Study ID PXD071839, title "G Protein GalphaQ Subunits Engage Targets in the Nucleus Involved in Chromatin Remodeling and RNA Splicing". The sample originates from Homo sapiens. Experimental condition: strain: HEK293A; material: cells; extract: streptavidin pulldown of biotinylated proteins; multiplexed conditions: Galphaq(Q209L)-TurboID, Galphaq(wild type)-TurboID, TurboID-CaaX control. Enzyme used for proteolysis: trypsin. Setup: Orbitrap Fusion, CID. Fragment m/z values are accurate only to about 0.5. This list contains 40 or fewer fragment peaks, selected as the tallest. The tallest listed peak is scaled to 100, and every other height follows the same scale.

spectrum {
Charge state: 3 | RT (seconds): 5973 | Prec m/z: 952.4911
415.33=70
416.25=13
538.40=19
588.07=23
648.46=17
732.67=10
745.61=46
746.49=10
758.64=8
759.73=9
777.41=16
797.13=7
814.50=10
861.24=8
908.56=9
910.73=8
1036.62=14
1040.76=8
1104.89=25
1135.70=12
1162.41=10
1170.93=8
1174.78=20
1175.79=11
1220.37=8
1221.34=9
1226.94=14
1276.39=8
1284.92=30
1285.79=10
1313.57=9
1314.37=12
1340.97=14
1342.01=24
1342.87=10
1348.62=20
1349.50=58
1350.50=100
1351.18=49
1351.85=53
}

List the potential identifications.
[TMTpro]-VEDEMQVQEC[Carbamidomethyl]EPEK[TMTpro]VEIR
How sure: high

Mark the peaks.
1174.78 -> y7; 588.07 -> y7(2+); 732.67 -> y9(2+); 797.13 -> y10(2+); 861.24 -> y11(2+); 910.73 -> y12(2+); 1104.89 -> y15(2+); 1162.41 -> y16(2+); 1226.94 -> y17(2+); 648.46 -> b3; 908.56 -> b5; 1036.62 -> b6; 1135.70 -> b7; 1170.93 -> b14(2+); 1220.37 -> b15(2+); 1284.92 -> b16(2+); 1175.79 -> y7 M+1

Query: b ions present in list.
b3, b5, b6, b7, b14, b15 and b16.

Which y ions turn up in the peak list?
y7, y9, y10, y11, y12, y15, y16 and y17.

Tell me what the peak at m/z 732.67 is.
The identity of the m/z 732.67 peak is y9(2+): the last 9 residues (CEPEKVEIR), charge 2+.